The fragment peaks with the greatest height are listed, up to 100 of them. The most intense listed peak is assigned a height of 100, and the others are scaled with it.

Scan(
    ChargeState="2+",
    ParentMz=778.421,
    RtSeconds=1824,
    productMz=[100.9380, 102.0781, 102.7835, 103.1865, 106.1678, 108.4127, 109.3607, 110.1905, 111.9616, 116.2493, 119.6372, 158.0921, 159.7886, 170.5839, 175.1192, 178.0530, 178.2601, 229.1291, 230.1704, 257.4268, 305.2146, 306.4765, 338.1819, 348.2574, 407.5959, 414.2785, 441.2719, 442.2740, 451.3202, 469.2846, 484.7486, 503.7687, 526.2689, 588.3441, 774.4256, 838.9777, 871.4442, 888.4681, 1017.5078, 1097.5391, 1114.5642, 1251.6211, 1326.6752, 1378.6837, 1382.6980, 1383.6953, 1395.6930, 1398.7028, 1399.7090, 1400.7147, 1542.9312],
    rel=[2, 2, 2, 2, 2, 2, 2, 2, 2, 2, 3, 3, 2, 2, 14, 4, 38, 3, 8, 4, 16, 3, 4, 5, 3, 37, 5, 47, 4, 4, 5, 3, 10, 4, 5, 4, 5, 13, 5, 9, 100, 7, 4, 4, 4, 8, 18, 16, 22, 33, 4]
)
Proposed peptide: (+304.21)-HPENWTLQAR
Probability correct: 0.99
Chemical formula: C63[13C]7H107N19[15N]2O19
Bond coverage: 6 of 9
Observed mass: 1554.827 Da
Order taken from the database: T6-A9
Matched peaks: y1 175.12; y5 588.34; y6 774.43; y7 888.47; y8 1017.51; y9 1114.56; b1 442.27; b5^2+ 484.75; y1-NH3 158.09; y2-NH3 229.13; y4-H2O 469.28; y7-NH3 871.44; y9-NH3 1097.54; b6-H2O^2+ 526.27; a1 414.28; whole tag 305.21

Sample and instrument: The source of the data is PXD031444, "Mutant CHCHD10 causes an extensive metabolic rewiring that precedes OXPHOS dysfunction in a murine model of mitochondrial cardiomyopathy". Biological source: Mus musculus. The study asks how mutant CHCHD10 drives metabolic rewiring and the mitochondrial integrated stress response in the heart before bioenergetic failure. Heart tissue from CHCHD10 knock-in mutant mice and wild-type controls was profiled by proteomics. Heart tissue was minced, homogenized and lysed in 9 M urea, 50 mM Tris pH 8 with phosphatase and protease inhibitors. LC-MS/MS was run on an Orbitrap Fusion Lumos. Sample conditions: material: heart. Protein digestion was performed with trypsin. Mass spectrometer: Orbitrap Fusion Lumos. Fragmentation method: HCD.